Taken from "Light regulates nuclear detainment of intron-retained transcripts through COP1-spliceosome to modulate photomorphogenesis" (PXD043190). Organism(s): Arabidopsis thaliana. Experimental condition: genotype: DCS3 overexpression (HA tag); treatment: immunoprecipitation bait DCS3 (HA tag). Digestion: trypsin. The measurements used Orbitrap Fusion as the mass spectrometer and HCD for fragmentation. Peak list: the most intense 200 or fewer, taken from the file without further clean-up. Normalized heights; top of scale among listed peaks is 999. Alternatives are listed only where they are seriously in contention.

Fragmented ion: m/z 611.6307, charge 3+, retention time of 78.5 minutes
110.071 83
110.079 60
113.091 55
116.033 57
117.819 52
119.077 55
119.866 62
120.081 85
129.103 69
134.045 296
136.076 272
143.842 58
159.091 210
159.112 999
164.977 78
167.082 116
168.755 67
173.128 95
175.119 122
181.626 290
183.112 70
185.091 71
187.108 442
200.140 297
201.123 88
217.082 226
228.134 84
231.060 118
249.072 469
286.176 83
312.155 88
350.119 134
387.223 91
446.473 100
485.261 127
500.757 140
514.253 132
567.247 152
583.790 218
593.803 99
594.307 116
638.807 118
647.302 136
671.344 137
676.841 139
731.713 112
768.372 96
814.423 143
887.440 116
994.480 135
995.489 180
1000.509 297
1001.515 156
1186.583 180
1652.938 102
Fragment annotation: 134.045 -> y1 +D, 249.072 -> y2 +D, 350.119 -> y3 +T, 187.108 -> b2 +SV, 286.176 -> b3 +V, 387.223 -> b4 +T, 887.440 -> b8, 593.803 -> b10^2+ +IW, 116.033 -> y1-18, 231.060 -> y2-18, 676.841 -> b12-18^2+, 159.112 -> a2, 167.082 -> int PS-18, 173.128 -> int VT-28, 183.112 -> int VT-18, 185.091 -> int PS, 201.123 -> int VT, 217.082 -> int TD, 485.261 -> int PHHI, 514.253 -> int PSLTD, 671.344 -> int PHHIW, 110.071 -> immonium H, 159.091 -> immonium W, 594.307 -> b10^2+ isotope
Best hit: SVVTEPHHIWPSLTDD
Probability: 0.99
Formula: C82H121N21O27
Calculated mass: 1831.8741 Da
Error: -2.1 ppm
Cleavage: one end was not made by the enzyme